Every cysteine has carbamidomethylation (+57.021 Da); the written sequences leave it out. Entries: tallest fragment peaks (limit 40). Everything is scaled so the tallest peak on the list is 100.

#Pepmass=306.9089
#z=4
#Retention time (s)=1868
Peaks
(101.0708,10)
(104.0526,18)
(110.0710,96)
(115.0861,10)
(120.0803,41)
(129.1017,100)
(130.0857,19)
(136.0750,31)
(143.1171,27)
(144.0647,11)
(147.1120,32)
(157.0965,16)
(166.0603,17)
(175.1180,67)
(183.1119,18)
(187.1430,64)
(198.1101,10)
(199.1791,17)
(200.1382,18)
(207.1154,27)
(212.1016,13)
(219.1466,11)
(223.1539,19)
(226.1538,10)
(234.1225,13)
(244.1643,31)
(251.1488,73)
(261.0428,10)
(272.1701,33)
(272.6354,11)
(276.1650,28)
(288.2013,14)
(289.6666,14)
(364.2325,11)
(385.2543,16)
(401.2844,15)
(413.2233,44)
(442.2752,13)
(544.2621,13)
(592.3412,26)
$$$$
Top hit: LHLTDTMHTR, probability 99%
Modifications: none | Molecular formula: C51H85N17O16S | Theoretical neutral mass: 1223.6081 Da | Mass error: -1.3 ppm | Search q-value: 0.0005 | Observed mass: 1223.606 Da
Peak labels:
ion	m/z
Imm-M	104.05
Imm-H	110.07
y1	175.12
y3-H2O^2+	198.11
y3^2+	207.12
a2	223.15
b2	251.15
y4^2+	272.64
y2	276.17
b3	364.23
y3	413.22
y4	544.26

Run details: For digestion, trypsin was used. Run on Q Exactive, fragmented with HCD.